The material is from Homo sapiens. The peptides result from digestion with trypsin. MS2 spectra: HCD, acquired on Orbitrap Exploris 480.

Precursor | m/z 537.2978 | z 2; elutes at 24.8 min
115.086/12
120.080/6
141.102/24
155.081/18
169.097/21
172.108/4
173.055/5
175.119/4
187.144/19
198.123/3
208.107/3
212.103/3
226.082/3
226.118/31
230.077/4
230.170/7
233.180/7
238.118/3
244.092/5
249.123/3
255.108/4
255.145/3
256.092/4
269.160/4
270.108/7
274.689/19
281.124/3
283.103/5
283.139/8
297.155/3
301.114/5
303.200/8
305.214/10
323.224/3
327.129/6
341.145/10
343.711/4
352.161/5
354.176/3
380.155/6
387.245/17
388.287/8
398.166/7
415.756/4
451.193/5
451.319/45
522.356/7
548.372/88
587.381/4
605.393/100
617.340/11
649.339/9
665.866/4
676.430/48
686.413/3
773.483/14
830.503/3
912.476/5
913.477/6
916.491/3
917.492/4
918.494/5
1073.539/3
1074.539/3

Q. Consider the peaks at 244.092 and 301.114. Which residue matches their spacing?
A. gap=57.022; residue=glycine (G); residue mass=57.021

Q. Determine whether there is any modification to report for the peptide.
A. Yes - a TMTpro tag on K9.

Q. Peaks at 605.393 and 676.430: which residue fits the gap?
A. The observed gap, 71.037, agrees with the residue mass of alanine (A), 71.037.

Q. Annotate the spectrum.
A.
141.10 → internal PA-CO
155.08 → internal GP
169.10 → internal PA
173.06 → b2
226.08 → b3-H2O
226.12 → internal AGP
244.09 → b3
283.10 → b4-H2O
283.14 → internal GPAG
297.16 → internal AGPA
301.11 → b4
305.21 → whole tag
341.15 → internal DAGP
380.16 → b5-H2O
387.25 → y5(2+)
398.17 → b5
415.76 → y6(2+)
451.19 → b6-H2O
451.32 → y1
548.37 → y2
587.38 → y3-H2O
605.39 → y3
676.43 → y4
773.48 → y5
830.50 → y6

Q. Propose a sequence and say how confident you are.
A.
1) GDAGPAGPK[TMTpro] - 0.99

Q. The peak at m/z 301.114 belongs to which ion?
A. Assignment for m/z 301.114: b4, i.e. the first 4 residues (GDAG), charge 1+.

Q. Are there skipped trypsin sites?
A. No site was missed.